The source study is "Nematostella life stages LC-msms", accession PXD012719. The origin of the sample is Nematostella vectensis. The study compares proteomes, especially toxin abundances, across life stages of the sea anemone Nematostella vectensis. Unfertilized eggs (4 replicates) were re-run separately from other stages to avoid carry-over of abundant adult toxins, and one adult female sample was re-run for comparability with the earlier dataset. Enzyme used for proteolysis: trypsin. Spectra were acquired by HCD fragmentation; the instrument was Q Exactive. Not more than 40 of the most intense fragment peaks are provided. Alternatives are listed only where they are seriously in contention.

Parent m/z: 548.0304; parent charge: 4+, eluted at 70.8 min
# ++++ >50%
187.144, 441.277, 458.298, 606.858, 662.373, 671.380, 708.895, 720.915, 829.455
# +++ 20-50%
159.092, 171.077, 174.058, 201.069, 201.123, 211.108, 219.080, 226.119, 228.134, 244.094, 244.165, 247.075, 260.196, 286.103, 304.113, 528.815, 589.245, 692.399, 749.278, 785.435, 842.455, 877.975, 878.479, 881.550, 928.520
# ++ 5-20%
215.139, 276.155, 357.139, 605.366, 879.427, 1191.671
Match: MDSTANEVEGVKVHSFPTIK (confidence 99%)
Chemical formula: C95H153N25O32S
Precursor error: +4.1 ppm
Share of listed intensity explained: 62%
Cleavages seen: 14 of 19
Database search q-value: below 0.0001
Taxon: Nematostella vectensis
Observed mass: 2188.092 Da
Stretches of unproven order: M1-D2, S3-T4, G10-V11, P17-T18, I19-K20
Peak assignments: 260.196 = y2, 458.298 = y4, 605.366 = y5, 692.399 = y6, 829.455 = y7, 928.520 = y8, 528.815 = y9^2, 606.858 = y11^2, 671.380 = y12^2, 720.915 = y13^2, 785.435 = y14^2, 842.455 = y15^2, 877.975 = y16^2, 247.075 = b2, 749.278 = b7, 662.373 = y12-18^2, 219.080 = a2, 187.144 = int(TI-28), 215.139 = int(TI), 244.094 = int(NE), 286.103 = int(DST-18), 304.113 = int(DST), 878.479 = y16^2 isotope